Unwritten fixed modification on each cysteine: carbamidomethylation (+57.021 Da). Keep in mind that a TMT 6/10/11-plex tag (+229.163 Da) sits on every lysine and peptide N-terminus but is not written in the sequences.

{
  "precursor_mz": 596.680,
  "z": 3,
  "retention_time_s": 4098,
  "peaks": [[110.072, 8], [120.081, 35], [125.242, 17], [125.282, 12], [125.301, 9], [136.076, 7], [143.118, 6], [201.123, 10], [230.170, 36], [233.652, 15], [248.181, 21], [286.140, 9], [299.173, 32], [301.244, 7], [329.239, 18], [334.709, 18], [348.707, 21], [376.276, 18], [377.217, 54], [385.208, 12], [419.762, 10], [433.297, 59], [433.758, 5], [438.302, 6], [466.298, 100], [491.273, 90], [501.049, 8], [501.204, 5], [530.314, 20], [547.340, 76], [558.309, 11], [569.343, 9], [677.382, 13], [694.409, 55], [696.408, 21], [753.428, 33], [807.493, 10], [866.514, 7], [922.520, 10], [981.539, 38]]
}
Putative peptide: VHMVGIDIFNGK (prob. 99%)
Calculated monoisotopic mass: 1787.0170 Da
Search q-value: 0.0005
Protein match: Eukaryotic translation initiation factor 5A (EIF5A, A0A8C4Z8T5)
Protein positions: 61-72
Measured neutral mass: 1787.018 Da
Residues whose order the peaks leave open: none
Assignments: 110.07 is imm. H | 120.08 is imm. F | 230.17 is tag ion | 233.65 is b2^2 | 286.14 is GID internal | 299.17 is b3^2 | 301.24 is a1 | 329.24 is b1 | 348.71 is b4^2 | 376.28 is y1 | 377.22 is b5^2 | 385.21 is VGID internal | 433.30 is y2 | 433.76 is b6^2 | 438.30 is a2 | 466.30 is b2 | 491.27 is b7^2 | 530.31 is y3-NH3 | 547.34 is y3 | 569.34 is a3 | 677.38 is y4-NH3 | 694.41 is y4 | 696.41 is b4 | 753.43 is b5 | 807.49 is y5 | 866.51 is b6 | 922.52 is y6 | 981.54 is b7

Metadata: This sample is of Gadus morhua origin. Protease: trypsin. MS2 spectra: HCD, acquired on Q Exactive.